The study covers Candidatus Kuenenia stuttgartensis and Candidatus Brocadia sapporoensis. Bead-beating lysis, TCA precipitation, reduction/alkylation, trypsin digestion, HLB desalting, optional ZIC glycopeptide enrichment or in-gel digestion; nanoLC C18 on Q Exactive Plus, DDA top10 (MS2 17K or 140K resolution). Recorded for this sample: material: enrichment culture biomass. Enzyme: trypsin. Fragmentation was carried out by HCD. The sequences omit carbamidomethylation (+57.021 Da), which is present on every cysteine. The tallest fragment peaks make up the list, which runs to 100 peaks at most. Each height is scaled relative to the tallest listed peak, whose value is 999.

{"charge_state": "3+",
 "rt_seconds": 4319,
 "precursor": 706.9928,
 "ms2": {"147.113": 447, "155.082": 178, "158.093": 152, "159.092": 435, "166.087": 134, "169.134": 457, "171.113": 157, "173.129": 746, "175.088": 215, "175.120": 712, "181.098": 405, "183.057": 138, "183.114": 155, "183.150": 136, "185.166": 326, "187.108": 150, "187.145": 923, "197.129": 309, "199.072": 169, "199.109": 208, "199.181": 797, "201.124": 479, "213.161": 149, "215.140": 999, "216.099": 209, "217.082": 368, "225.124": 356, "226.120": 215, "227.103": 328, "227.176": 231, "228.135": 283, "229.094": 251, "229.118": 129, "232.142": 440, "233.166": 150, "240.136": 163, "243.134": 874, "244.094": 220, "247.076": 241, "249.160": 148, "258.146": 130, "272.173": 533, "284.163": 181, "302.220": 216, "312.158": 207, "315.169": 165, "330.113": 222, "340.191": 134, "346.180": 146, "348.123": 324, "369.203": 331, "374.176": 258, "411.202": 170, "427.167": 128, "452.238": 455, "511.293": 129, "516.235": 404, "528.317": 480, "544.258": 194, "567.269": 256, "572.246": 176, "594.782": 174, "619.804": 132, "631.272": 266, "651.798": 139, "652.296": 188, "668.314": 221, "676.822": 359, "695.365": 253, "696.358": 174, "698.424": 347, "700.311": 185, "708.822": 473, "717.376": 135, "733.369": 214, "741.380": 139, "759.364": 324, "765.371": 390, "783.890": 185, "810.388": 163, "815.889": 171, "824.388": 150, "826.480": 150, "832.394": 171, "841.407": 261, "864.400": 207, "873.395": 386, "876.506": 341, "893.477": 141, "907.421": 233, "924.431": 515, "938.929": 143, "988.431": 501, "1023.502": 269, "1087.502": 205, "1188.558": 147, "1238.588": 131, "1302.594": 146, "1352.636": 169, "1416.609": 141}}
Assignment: [+27.9949]-TLMDTINNTVNDKDM[+15.9949]HGR
Probability correct: 85%
PTMs: formylation on the N-terminus and oxidation on M15
Molecular formula: C84H139N27O33S2
Calculated monoisotopic mass: 2117.9470 Da
Share of listed intensity explained: 48%
Cleavages seen: 15 of 17
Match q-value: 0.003
Stretches of unproven order: T1-L2, N11-D12
Marked peaks:
158.093,y1-NH3
175.120,y1
215.140,a2
225.124,b2-H2O
232.142,y2
243.134,b2
315.169,int(NTV)
330.113,int(MDT-H2O)
346.180,a3
348.123,int(MDT)
369.203,y3
374.176,b3
452.238,y4-CH4SO
516.235,y4
544.258,y9^2
567.269,y5-CH4SO
572.246,b5-H2O
594.782,y10^2
619.804,y11-CH4SO^2
631.272,y5
651.798,y11^2
652.296,y11^2+i
676.822,y12-CH4SO^2
695.365,y6-CH4SO
700.311,y12-NH3^2
708.822,y12^2
733.369,y13-CH4SO^2
759.364,y6
765.371,y13^2
783.890,y14-CH4SO^2
810.388,y7-CH4SO
815.889,y14^2
841.407,y15-CH4SO^2
864.400,y15-H2O^2
873.395,y15^2
924.431,y8-CH4SO
938.929,y16^2
988.431,y8
1023.502,y9-CH4SO
1087.502,y9
1188.558,y10
1238.588,y11-CH4SO
1302.594,y11
1352.636,y12-CH4SO
1416.609,y12